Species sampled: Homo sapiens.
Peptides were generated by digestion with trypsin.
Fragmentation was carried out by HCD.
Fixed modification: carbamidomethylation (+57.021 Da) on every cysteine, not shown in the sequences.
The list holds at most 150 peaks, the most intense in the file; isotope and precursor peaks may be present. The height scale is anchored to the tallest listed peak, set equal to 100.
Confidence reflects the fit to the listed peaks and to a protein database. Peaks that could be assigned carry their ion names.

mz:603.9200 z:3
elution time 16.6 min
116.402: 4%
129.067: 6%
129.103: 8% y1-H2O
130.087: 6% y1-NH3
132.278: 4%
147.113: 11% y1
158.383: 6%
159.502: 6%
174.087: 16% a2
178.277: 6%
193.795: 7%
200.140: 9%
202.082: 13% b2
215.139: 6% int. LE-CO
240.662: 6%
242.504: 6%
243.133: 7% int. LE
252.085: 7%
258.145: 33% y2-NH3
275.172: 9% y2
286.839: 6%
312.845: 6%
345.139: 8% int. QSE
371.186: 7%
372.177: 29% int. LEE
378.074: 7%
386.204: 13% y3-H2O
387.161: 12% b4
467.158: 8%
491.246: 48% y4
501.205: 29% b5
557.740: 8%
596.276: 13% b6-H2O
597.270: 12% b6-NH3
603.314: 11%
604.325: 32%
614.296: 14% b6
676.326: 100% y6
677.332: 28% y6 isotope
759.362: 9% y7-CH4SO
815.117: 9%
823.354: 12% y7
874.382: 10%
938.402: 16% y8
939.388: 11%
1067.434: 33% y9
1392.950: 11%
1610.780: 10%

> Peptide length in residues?
16 residues long.

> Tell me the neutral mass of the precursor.
That works out to 1808.738 Da: (m/z − 1.00728) × 3.

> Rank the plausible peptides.
- NSGQNLEEDM(+15.99)GQSEQK	90%

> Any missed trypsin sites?
No, none.

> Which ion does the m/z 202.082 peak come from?
The peak at m/z 202.082 is assigned to b2, which represents the first 2 residues (NS), charge 1+.

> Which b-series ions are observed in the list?
b2, b4, b5 and b6.

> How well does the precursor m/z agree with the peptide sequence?
theoretical_mz=603.9234; error=-5.6 ppm.